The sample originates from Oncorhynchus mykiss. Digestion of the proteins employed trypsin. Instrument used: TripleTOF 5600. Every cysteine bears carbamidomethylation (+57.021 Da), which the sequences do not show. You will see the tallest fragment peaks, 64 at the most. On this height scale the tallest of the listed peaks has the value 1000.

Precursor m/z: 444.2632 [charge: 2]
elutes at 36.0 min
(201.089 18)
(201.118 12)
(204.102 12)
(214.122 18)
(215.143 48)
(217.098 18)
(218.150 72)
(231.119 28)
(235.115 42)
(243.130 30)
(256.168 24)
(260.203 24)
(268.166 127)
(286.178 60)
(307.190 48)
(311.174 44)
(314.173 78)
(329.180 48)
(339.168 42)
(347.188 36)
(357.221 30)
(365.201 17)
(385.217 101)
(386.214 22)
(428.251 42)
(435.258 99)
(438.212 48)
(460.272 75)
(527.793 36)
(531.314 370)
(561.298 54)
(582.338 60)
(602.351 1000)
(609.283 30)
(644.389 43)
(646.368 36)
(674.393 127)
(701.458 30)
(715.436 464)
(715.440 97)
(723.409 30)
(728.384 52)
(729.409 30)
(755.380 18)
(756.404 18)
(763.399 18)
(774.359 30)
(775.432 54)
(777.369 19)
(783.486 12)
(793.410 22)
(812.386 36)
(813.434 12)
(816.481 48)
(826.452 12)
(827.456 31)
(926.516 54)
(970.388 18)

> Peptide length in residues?
It has 9 residues.

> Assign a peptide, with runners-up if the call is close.
ATIAALEAK, probability 0.99

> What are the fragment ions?
y2 218.150 | y4 460.272 | y5 531.314 | y6 602.351 | y7 715.436 | y8 816.481 | b3 286.178 | b5 428.251 | y3-H2O 329.180 | b3-H2O 268.166 | b8-H2O 723.409 | p-H2O²⁺ 435.258 | EA internal 201.089 | IAA internal 256.168 | ALE internal 314.173